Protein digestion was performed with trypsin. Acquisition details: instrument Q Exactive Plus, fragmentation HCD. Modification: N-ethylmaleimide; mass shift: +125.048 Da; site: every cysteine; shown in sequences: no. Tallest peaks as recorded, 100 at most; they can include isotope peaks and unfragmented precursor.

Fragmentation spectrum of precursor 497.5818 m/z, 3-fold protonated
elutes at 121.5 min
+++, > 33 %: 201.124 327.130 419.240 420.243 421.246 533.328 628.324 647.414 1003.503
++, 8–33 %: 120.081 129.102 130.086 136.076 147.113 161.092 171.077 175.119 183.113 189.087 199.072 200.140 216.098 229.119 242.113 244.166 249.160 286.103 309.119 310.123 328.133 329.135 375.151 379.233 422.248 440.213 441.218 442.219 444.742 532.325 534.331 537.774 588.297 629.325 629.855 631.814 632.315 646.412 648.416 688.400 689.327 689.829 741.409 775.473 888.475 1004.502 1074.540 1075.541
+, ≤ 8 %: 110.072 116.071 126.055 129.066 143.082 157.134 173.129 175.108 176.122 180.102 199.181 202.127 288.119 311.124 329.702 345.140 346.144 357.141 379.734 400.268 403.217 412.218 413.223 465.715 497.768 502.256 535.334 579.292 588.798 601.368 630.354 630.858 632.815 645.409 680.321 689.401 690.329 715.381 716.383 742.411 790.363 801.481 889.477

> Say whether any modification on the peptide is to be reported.
No, none to report.

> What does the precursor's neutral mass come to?
That works out to 1489.724 Da: (m/z − 1.00728) × 3.

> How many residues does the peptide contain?
Residue count: 12.

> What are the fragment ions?
imm(F) 120.08
y1-H2O 129.10
y1-NH3 130.09
y1 147.11
a2 201.12
a2 iso1 202.13
b2 229.12
y2 244.17
TAD internal 288.12
DSTA internal 375.15
y3 400.27
y6(2+) 444.74
y7(2+) 502.26
y8(2+) 537.77
y9-H2O(2+) 579.29
y9(2+) 588.30
y9(2+) iso1 588.80
y4 628.32
y4 iso1 629.33
y10(2+) 631.81
y10(2+) iso1 632.32
y10(2+) iso2 632.82
y11-H2O(2+) 680.32
y11(2+) 689.33
y11(2+) iso1 689.83
y11(2+) iso2 690.33
y5 741.41
y5 iso1 742.41
y6 888.48
y6 iso1 889.48
y7 1003.50
y7 iso1 1004.50
y8 1074.54
y8 iso1 1075.54

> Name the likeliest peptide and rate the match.
LDSTADFICRPK (confidence 99%)

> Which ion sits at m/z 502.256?
The ion observed at m/z 502.256 is y7(2+). It represents the last 7 residues (DFICRPK), charge 2+.